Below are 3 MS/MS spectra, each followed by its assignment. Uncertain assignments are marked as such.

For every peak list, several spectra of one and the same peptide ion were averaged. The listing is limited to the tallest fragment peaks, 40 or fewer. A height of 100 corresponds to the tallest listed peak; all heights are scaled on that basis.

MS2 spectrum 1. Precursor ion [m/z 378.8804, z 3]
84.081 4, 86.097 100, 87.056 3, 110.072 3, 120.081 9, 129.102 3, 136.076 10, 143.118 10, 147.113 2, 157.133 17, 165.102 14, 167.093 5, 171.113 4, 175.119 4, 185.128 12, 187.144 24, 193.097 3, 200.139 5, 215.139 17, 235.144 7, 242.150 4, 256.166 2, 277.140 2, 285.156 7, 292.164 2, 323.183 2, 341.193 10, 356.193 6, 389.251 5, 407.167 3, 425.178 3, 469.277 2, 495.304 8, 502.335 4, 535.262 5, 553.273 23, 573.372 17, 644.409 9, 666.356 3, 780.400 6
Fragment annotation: 147.113 (y1), 341.193 (y2), 553.273 (y4), 277.140 (y4 2+), 666.356 (y5), 780.400 (y6), 185.128 (b2), 242.150 (b3), 469.277 (b5), 129.102 (y1-H2O), 323.183 (y2-H2O), 535.262 (y4-H2O), 157.133 (a2), 143.118 (internal GI-CO), 171.113 (internal GI), 285.156 (internal GIN), 356.193 (internal AGIN), 407.167 (internal PDH[Carbamidomethyl]), 84.081 (Imm-K-NH3), 86.097 (Imm-L/I), 87.056 (Imm-N), 110.072 (Imm-H)
Top candidate: IAGINIPDH[Carbamidomethyl]K, probability 0.99

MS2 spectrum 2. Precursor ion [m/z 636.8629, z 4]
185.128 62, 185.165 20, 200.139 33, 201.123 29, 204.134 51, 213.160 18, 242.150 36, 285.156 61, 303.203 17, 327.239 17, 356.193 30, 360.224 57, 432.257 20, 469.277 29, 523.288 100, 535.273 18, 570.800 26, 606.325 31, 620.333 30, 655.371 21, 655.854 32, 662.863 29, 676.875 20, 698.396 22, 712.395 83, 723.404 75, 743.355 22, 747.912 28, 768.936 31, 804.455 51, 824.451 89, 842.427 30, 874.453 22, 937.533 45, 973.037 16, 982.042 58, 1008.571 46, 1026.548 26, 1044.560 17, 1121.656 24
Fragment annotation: 204.134 (y2), 303.203 (y3), 360.224 (y4), 523.288 (y5), 723.404 (y7), 824.451 (y8), 937.533 (y9), 1008.571 (y10), 1121.656 (y11), 982.042 (y18 2+), 185.128 (b2), 242.150 (b3), 469.277 (b5), 662.863 (b12 2+), 712.395 (b13 2+), 768.936 (b14 2+), 804.455 (b15 2+), 973.037 (y18-H2O 2+), 185.165 (internal VI-CO), 201.123 (internal SI), 213.160 (internal VI), 285.156 (internal GIN), 356.193 (internal AGIN), 743.355 (internal PDH[Carbamidomethyl]KHA)
Top candidate: IAGINIPDH[Carbamidomethyl]KHAVIALTSIYGVGK, probability 0.40; IAGINIPDHKH[Carbamidomethyl]AVIALTSIYGVGK, probability 0.40; IAGINIPDHK[Carbamidomethyl]HAVIALTSIYGVGK, probability 0.10; IAGINIPD[Carbamidomethyl]HKHAVIALTSIYGVGK, probability 0.05
The site of the modification is ambiguous.

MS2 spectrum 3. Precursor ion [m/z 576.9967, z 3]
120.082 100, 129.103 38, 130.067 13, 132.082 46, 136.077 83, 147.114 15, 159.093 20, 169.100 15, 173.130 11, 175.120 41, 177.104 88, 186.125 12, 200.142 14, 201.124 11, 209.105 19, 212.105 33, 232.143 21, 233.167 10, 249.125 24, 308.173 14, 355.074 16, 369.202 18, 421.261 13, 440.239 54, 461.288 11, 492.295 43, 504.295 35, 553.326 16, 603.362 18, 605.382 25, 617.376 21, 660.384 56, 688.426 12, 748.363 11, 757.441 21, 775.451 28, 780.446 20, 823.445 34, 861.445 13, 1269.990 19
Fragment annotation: 175.120 (y1), 504.295 (y4), 603.362 (y5), 660.384 (y6), 823.445 (y7), 209.105 (b2), 308.173 (b3), 421.261 (b4), 492.295 (b5), 605.382 (b6), 688.426 (b7-H2O), 775.451 (b8-H2O), 136.077 (Imm-Y)
Top candidate: HAVIALTSIYGVGKT[Carbamyl]R, probability 0.99

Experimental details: The sample originates from Escherichia coli. Fragmentation = HCD.